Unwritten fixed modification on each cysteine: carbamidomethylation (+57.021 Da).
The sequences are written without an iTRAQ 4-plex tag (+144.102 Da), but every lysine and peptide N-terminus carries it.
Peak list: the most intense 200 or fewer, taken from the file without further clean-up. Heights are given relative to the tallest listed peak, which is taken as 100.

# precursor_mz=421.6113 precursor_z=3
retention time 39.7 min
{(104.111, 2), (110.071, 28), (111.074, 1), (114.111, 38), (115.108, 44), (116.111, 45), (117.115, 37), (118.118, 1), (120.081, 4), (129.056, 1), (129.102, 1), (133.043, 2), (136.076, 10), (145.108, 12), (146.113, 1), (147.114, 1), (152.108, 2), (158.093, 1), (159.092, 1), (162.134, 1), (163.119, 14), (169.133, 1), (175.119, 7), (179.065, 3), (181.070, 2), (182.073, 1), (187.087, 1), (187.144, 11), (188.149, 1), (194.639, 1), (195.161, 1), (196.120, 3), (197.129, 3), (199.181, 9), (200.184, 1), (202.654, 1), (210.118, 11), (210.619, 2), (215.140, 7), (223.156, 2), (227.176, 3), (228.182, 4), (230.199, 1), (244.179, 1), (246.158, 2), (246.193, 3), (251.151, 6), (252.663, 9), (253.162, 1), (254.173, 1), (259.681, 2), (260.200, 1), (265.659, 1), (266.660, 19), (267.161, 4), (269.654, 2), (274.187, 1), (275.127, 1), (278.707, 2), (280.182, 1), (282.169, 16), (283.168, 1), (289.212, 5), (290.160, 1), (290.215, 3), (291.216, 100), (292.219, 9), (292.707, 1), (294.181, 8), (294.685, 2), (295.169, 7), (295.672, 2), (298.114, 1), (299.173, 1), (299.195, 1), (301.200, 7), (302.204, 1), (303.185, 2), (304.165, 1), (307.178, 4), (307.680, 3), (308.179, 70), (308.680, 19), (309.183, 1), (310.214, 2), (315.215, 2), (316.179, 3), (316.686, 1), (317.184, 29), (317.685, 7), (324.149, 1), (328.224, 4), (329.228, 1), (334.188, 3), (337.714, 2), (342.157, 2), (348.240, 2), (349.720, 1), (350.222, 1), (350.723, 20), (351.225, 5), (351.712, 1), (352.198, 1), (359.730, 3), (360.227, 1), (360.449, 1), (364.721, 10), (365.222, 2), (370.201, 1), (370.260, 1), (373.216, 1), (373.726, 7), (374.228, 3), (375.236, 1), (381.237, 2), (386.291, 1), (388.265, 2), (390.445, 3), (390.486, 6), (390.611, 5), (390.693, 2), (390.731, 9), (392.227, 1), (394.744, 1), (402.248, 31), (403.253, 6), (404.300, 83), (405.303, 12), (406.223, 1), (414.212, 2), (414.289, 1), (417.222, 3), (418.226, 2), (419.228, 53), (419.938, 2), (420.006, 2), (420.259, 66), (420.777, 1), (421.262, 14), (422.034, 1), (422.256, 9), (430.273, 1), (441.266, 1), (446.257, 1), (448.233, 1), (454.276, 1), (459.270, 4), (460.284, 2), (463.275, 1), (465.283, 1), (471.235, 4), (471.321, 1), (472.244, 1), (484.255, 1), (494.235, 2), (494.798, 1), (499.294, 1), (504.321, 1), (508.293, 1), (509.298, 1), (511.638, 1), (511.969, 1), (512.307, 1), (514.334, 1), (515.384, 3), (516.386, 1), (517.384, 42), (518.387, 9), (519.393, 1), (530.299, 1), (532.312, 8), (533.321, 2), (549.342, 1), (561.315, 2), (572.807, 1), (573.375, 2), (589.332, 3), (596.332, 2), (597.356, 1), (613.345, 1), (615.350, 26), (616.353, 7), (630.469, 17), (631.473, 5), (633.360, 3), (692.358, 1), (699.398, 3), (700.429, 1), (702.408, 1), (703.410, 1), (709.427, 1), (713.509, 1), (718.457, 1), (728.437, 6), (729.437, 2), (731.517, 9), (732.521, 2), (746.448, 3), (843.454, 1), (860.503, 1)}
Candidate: HHLTLLLK (very strong)
Calculated mass: 1261.8114 Da; Mass error: +0.5 ppm; Matched intensity: 67%; Backbone bonds with an ion: 7 of 7; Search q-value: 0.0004; Protein match: Nuclear receptor-binding protein (NRBP1, Q9UHY1); Residues: 460-467; Species: Homo sapiens; Precursor neutral mass: 1261.812 Da
Interpreted peaks:
110.071 immonium H
111.074 immonium H 13C
114.111 tag reporter
115.108 tag reporter
116.111 tag reporter
117.115 tag reporter
118.118 tag reporter 13C
145.108 whole tag
146.113 whole tag 13C
187.144 int(LT-CO)
188.149 int(LT-CO) 13C
197.129 int(LT-H2O)
199.181 int(LL-CO)
200.184 int(LL-CO) 13C
202.654 y2²⁺
210.118 b2²⁺
210.619 b2²⁺ 13C
215.140 int(LT)
223.156 int(HL-CO)
227.176 int(LL)
251.151 int(HL)
254.173 a1
266.660 b3²⁺
267.161 b3²⁺ 13C
274.187 y1-NH3
282.169 b1
291.216 y1
292.219 y1 13C
308.179 b4-H2O²⁺
308.680 b4-H2O²⁺ 13C
309.183 b4-H2O²⁺ 13C2
310.214 int(LTL-H2O)
317.184 b4²⁺
317.685 b4²⁺ 13C
328.224 int(LTL)
329.228 int(LTL) 13C
334.188 int(HLT-H2O)
352.198 int(HLT)
364.721 b5-H2O²⁺
365.222 b5-H2O²⁺ 13C
373.726 b5²⁺
374.228 b5²⁺ 13C
386.291 y2-H2O
404.300 y2
405.303 y2 13C
414.289 y6-NH3²⁺
419.228 b2
430.273 b6²⁺
465.283 int(HLTL)
504.321 a3
517.384 y3
518.387 y3 13C
519.393 y3 13C2
532.312 b3
533.321 b3 13C
615.350 b4-H2O
616.353 b4-H2O 13C
630.469 y4
631.473 y4 13C
633.360 b4
713.509 y5-H2O
728.437 b5-H2O
729.437 b5-H2O 13C
731.517 y5
732.521 y5 13C
746.448 b5

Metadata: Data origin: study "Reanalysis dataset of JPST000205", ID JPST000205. Sampled organism(s): Homo sapiens. Conditions of this sample: strain: HCT116; material: cells; health: colorectal cancer; itraq mix: metastatic clone (116, 117) vs non-metastatic parent clone (114, 115). Digestion was done with trypsin. The experiment used LTQ Orbitrap Velos as its mass spectrometer.